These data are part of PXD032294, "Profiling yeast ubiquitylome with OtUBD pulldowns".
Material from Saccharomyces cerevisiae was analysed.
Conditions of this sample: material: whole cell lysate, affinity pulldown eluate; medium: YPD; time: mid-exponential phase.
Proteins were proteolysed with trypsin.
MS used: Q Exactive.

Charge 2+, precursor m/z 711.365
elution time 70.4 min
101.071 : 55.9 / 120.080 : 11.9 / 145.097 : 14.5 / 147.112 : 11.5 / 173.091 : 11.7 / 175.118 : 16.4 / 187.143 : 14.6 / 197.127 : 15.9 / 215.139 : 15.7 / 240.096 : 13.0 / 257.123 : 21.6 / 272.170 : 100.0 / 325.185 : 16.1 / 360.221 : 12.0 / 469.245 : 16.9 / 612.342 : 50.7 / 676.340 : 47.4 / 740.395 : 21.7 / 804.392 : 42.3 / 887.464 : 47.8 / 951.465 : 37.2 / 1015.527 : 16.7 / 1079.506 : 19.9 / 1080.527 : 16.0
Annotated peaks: 175.118 (y_1) | 272.170 (y_2) | 676.340 (y_6) | 804.392 (y_7) | 951.465 (y_8) | 215.139 (b_2) | 612.342 (y_6-CH4SO) | 740.395 (y_7-CH4SO) | 887.464 (y_8-CH4SO) | 1015.527 (y_9-CH4SO) | 197.127 (b_2-H2O) | 325.185 (b_3-H2O) | 187.143 (a_2) | 257.123 (internal-QQ) | 101.071 (imm. Q) | 120.080 (imm. F)
Top hit: LTQQFQGM(+15.99)SIPR (prob. 99%)
Calculated mass: 1420.7133 Da | Explained intensity: 82% | Bond coverage: 6 of 11 | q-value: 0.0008 | Order not shown by the fragments: L1-T2, G7-I10